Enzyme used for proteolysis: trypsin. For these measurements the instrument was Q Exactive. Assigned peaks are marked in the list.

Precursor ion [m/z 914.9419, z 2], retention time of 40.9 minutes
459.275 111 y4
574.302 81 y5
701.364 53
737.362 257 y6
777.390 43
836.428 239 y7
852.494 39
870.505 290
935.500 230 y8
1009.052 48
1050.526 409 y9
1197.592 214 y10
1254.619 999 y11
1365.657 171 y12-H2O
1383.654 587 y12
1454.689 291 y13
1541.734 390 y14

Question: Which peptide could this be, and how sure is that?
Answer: SSLSAEGFDVVYDINGR
Reliability: very high, 99%